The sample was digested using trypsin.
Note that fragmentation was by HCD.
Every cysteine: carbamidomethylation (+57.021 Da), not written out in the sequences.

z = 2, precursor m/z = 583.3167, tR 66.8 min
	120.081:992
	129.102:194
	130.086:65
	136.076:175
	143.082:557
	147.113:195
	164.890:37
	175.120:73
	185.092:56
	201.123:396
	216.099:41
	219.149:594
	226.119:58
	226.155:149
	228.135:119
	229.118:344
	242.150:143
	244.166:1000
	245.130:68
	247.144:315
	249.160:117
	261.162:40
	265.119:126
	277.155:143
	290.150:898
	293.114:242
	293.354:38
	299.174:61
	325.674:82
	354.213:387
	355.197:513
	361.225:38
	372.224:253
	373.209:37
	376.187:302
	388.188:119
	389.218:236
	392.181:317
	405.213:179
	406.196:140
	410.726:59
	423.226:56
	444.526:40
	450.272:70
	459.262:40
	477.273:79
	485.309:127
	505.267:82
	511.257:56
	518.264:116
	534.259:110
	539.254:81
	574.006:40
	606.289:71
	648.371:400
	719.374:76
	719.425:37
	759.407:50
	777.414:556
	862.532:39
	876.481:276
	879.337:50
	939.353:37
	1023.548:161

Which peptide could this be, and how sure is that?
[+43.0058]-VFVEYIQPK
How sure: 99%
Runners-up: nothing close

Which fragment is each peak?
y2 = 244.166; imm. F = 120.081; b2 = 290.150; int FV-CO = 219.149; b1 = 143.082; y6 = 777.414; y3-NH3 = 355.197; y5 = 648.371; int VE-CO = 201.123; y3-H2O = 354.213; int VE = 229.118; int VEY = 392.181; int FV = 247.144; int FVE = 376.187; y7 = 876.481; y3 = 372.224; int EY = 293.114; b3 = 389.218; y1 = 147.113; y1-H2O = 129.102; int YIQ = 405.213; imm. Y = 136.076; y8 = 1023.548; y2-H2O = 226.155; int IQ = 242.150; int YI = 277.155; int EYI = 406.196; y4 = 485.309; int EY-CO = 265.119; int EYI-H2O = 388.188; int YI-CO = 249.160; b4 = 518.264; int EYIQ = 534.259; int VEYI = 505.267; int FVEY = 539.254; y1-NH3 = 130.086; int QP = 226.119; y6-H2O = 759.407; a3 = 361.225